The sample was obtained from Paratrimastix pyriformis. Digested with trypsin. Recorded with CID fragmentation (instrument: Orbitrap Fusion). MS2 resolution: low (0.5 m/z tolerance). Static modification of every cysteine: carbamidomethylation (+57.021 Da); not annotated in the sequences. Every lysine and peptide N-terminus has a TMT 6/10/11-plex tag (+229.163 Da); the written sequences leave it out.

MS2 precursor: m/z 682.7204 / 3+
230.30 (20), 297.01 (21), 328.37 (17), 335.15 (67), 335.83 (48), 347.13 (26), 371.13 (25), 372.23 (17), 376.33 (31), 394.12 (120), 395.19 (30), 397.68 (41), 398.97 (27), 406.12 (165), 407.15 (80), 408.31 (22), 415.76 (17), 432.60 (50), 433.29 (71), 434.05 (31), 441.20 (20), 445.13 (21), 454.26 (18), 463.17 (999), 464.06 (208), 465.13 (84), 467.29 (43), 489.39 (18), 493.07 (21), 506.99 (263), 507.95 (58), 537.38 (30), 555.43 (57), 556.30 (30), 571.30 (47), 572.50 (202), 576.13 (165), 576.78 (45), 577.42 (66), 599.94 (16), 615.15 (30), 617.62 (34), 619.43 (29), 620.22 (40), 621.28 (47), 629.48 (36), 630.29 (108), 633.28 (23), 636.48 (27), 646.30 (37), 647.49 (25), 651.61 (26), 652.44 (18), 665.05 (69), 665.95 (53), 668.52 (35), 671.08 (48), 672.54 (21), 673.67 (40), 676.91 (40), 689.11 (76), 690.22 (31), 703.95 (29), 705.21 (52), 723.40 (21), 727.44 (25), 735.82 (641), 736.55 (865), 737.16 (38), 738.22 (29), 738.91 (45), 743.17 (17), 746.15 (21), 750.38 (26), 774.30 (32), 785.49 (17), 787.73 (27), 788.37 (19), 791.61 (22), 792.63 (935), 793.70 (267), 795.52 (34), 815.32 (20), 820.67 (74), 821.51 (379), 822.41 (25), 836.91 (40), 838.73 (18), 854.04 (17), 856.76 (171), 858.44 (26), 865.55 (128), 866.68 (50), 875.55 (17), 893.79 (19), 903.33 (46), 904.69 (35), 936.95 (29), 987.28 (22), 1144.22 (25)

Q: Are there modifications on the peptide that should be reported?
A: No modifications to list.

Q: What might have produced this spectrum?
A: IIVPAAAFMDVLLGACR, 0.99

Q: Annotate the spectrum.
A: 335.15 (y_2), 406.12 (y_3), 445.13 (y_4-H2O), 463.17 (y_4), 464.06 (y_4 isotope), 506.99 (b_8(2+)), 537.38 (b_3-H2O), 555.43 (b_3), 572.50 (b_9(2+)), 576.13 (y_5), 630.29 (b_10(2+)), 723.40 (b_5), 735.82 (b_12(2+)), 788.37 (y_7), 792.63 (b_13(2+)), 856.76 (b_15(2+)), 865.55 (b_7), 866.68 (b_7 isotope)

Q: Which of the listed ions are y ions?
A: y2, y3, y4, y5 and y7.

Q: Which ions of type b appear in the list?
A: b3, b5, b7, b8, b9, b10, b12, b13 and b15.

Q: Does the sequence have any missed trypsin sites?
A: Zero.

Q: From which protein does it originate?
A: Narbonolide/10-deoxymethynolide synthase PikA1 (PAPYR_8948, A0ABQ8U9J5), residues 3798 to 3814.